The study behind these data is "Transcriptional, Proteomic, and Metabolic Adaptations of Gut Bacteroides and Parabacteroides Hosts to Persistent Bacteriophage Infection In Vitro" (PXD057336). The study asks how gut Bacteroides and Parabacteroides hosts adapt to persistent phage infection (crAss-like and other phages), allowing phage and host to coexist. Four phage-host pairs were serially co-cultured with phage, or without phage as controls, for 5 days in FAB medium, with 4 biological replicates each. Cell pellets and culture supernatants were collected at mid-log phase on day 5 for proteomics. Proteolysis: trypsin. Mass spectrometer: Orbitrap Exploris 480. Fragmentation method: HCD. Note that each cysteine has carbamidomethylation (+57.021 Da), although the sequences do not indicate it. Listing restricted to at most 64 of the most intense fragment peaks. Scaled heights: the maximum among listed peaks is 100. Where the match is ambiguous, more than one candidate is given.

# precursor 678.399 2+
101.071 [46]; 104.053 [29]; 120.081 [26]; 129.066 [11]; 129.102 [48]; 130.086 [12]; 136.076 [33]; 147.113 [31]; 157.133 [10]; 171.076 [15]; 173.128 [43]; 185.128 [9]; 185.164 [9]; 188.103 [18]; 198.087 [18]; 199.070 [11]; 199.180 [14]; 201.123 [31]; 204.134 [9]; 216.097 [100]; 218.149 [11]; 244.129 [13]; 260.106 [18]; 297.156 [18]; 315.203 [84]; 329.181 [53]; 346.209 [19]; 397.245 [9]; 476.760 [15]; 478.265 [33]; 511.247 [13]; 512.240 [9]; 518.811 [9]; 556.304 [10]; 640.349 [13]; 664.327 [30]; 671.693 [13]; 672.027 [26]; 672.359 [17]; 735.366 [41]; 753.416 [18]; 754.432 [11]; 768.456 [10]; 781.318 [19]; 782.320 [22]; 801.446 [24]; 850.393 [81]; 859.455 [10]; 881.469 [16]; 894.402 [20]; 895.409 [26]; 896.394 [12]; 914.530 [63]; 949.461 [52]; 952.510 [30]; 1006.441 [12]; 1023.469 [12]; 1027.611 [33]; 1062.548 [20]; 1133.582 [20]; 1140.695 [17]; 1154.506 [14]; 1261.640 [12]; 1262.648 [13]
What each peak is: {"y1": 147.113, "y2": 204.134, "y4": 346.209, "y8": 801.446, "y9": 914.530, "y10": 1027.611, "y11": 1140.695, "b2": 216.097, "b3": 329.181, "y1-H2O": 129.102, "y1-NH3": 130.086, "b2-H2O": 198.087, "b2-NH3": 199.070, "a2": 188.103}
Suggested sequence: TNLILDNLIAAGK (prob. 0.99)
PTMs: none
Chemical formula: C60H106N16O19
Explained intensity: 29%
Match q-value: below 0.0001
Order not shown by the fragments: T1-N2, D6-I9
Probable co-eluting peptide: QSVVDKIQALVDAGEYPAK [z=3] - y2 218.149, y3 315.203, y4 478.265, y6 664.327, y7 735.366, y8 850.393, y9 949.461, y10 1062.548, y11 1133.582, y12 1261.640